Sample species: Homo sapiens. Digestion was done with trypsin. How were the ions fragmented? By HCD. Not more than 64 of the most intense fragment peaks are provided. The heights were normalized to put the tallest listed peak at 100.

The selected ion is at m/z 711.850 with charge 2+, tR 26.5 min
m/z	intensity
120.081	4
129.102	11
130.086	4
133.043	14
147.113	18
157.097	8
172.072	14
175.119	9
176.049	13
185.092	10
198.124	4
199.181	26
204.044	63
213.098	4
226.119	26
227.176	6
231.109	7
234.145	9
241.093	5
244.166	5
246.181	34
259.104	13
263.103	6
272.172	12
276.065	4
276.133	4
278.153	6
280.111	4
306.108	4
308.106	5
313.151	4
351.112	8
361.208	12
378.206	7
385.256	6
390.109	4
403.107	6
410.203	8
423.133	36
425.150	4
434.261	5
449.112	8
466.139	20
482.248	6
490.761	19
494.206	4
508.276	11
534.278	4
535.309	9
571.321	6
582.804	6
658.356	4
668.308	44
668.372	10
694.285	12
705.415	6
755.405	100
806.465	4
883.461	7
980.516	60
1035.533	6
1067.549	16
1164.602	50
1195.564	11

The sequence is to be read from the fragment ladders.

Charge 2+ and m/z 711.850 put the neutral mass of the precursor at 1421.685 Da.

y ions: C-terminus first, starting mass water plus a proton (19.018):
y1 175.119: +156.101 = R
y2 272.172: +97.053 = P
y3 385.256: +113.084 = L/I
y ion 571.321: +186.065 = a gap, perhaps W, or A + D, or E + G
y ion 658.356: +87.035 = S
y ion 755.405: +97.049 = P
y ion 883.461: +128.056 = Q
y ion 980.516: +97.055 = P
y ion 1067.549: +87.033 = S
y ion 1164.602: +97.053 = P
What remains between the final y ion and the whole peptide (MH+)? 258.09 = a gap consistent with E + E

For the b series, read from the N-terminus and start from a proton (1.007):
b2 172.072: +171.065 = a gap, perhaps G + N
b3 259.104: +87.032 = S

The steps fix [171.065 Da]SPSPQPS[186.065 Da]LPR, where a mass stands for residues that they leave open. Each L may be isoleucine.

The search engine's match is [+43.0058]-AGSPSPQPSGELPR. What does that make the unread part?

171.065: [+43.0058]-AG, 171.064 by calculation
186.065: GE, 186.064 by calculation
Total: 1421.690 Da calculated, 1421.685 Da from the precursor.

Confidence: confident, 99%
Labelled peaks:
- y1 +R, 175.119
- y2 +P, 272.172
- y3 +L, 385.256
- y5 +GE, 571.321
- y6 +S, 658.356
- y7 +P, 755.405
- y7²⁺, 378.206
- y8 +Q, 883.461
- y9 +P, 980.516
- y9²⁺, 490.761
- y10 +S, 1067.549
- y10²⁺, 534.278
- y11 +P, 1164.602
- y11²⁺, 582.804
- b2 +[+43.0058]-AG, 172.072
- b3 +S, 259.104
- y9-NH3²⁺, 482.248
- b3-H2O, 241.093
- a3, 231.109
- int(SP-CO), 157.097
- int(SP), 185.092
- int(PQ-CO), 198.124
- int(PQ), 226.119
- int(SPQ), 313.151
- int(PSPQ), 410.203